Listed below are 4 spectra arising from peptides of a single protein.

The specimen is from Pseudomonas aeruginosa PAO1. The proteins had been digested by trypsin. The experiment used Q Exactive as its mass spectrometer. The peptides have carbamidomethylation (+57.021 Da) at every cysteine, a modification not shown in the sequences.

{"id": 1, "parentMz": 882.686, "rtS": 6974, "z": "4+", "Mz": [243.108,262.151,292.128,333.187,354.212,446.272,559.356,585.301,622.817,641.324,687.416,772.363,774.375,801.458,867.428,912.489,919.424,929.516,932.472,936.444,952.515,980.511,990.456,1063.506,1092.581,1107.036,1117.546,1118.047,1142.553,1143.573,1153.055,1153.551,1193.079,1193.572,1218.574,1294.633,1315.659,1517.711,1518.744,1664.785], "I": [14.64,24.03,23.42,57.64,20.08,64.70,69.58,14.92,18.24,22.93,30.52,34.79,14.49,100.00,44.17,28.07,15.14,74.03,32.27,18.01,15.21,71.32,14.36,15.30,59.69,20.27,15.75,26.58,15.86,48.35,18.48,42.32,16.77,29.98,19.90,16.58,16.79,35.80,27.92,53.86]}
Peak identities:
- 262.15: y2 +SR
- 333.19: y3 +A
- 446.27: y4 +L
- 559.36: y5 +L
- 687.42: y6 +Q
- 801.46: y7 +N
- 929.52: y8 +Q
- 1092.58: y9 +Y
- 932.47: y16^2
- 1063.51: y18^2 +DF
- 1107.04: y19^2 +S
- 1142.55: y20^2 +A
- 1193.08: y21^2 +T
- 585.30: b5
- 867.43: b8 +PAN
- 980.51: b9 +L
- 1143.57: b10 +Y
- 622.82: b11^2 +T
- 1315.66: b12 +A
- 1517.71: b14 +SD
- 1664.79: b15 +F
- 1117.55: b20^2
- 1153.06: b21^2 +A
- 1218.57: b22^2 +M
- 990.46: b26^3
- 912.49: y8-17
- 936.44: b17-18^2
- 952.52: a9
- 243.11: int. QN
- 292.13: int. YQ
- 354.21: int. PQK
- 641.32: int. PQKSEA
- 1118.05: b20^2 isotope
- 1153.55: b21^2 isotope
- 1193.57: y21^2 isotope
Likeliest peptide: AIEDRPANLYTASDFPQKSEAMYQNQLLASR (almost certain, 99%)

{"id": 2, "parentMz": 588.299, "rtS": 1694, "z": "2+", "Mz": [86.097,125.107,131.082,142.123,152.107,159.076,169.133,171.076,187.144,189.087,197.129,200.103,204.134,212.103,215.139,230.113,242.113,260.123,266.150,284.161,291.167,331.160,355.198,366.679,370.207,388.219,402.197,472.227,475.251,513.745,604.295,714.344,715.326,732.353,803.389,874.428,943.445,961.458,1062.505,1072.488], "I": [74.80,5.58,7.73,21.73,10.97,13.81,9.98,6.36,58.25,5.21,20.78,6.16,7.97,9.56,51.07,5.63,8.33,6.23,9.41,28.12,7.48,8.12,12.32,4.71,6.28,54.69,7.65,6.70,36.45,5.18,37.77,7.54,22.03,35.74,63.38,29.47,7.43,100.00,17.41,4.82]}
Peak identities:
- 204.13: y2 +GK
- 291.17: y3 +S
- 388.22: y4 +P
- 475.25: y5 +S
- 604.30: y6 +E
- 732.35: y7 +Q
- 366.68: y7^2
- 803.39: y8 +A
- 402.20: y8^2
- 874.43: y9 +A
- 961.46: y10 +S
- 1062.51: y11 +T
- 215.14: b2 +LT
- 370.21: y4-18
- 714.34: y7-18
- 715.33: y7-17
- 943.45: y10-18
- 472.23: y10-18^2
- 197.13: b2-18
- 284.16: b3-18
- 355.20: b4-18
- 187.14: a2
- 131.08: int. SA-28
- 159.08: int. SA
- 171.08: int. TS-18
- 189.09: int. TS
- 200.10: int. AQ
- 212.10: int. SAA-18
- 230.11: int. SAA
- 242.11: int. PSG
- 260.12: int. TSA
- 331.16: int. TSAA
- 86.10: immonium L/I
Likeliest peptide: LTSAAQESPSGK (almost certain, 99%)

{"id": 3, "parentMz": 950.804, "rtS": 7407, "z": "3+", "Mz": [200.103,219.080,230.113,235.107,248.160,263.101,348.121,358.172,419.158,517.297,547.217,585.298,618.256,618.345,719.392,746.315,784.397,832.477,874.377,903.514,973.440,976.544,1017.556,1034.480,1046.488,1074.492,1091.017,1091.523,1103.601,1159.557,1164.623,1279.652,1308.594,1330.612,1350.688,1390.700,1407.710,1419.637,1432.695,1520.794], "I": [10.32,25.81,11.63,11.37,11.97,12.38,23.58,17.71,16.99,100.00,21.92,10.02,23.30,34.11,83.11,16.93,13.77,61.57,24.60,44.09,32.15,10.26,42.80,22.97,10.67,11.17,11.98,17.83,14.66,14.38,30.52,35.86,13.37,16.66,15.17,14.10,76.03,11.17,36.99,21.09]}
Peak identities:
- 248.16: y2 +TK
- 517.30: y5 +PTA
- 618.35: y6 +T
- 719.39: y7 +T
- 832.48: y8 +I
- 903.51: y9 +A
- 1017.56: y10 +N
- 1164.62: y11 +F
- 1279.65: y12 +D
- 1350.69: y13 +A
- 1407.71: y14 +G
- 1520.79: y15 +L
- 219.08: b2 +SM
- 348.12: b3 +E
- 419.16: b4 +A
- 547.22: b5 +Q
- 618.26: b6 +A
- 746.32: b7 +Q
- 874.38: b8 +Q
- 973.44: b9 +V
- 1074.49: b10 +T
- 1330.61: b12 +QQ
- 1046.49: a10
- 200.10: int. AQ
- 230.11: int. TQ
- 235.11: int. DF-28
- 263.10: int. DF
- 358.17: int. TQQ
Likeliest peptide: SMEAQAQQVTQQLGADFNAITTPTATK (almost certain, 99%)

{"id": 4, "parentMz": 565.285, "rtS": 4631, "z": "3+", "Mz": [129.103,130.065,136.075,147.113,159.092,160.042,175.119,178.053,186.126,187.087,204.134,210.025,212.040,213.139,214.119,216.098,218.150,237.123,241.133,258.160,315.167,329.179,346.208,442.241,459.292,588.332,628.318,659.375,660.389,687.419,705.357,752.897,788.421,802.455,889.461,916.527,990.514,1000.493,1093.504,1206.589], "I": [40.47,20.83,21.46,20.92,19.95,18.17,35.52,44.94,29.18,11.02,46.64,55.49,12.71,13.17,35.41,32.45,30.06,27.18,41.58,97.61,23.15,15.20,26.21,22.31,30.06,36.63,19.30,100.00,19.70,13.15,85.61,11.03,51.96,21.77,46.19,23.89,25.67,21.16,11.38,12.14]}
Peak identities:
- 147.11: y1 +K
- 218.15: y2 +A
- 346.21: y3 +Q
- 459.29: y4 +L
- 588.33: y5 +E
- 659.38: y6 +A
- 788.42: y7 +E
- 889.46: y8 +T
- 214.12: b2 +VN
- 315.17: b3 +T
- 129.10: y1-18
- 329.18: y3-17
- 1000.49: y9-17
- 186.13: a2
- 136.08: immonium Y
Likeliest peptide: VNTYAQQTEAELQAK (almost certain, 99%)

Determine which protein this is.
Pyocin protein (PA3866, Q9HXE0).

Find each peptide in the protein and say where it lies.
AIEDRPANLYTASDFPQKSEAMYQNQLLASR (132-162), SMEAQAQQVTQQLGADFNAITTPTATK (205-231), VNTYAQQTEAELQAK (377-391), LTSAAQESPSGK (535-546).

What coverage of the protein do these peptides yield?
85 out of 764 residues (11%).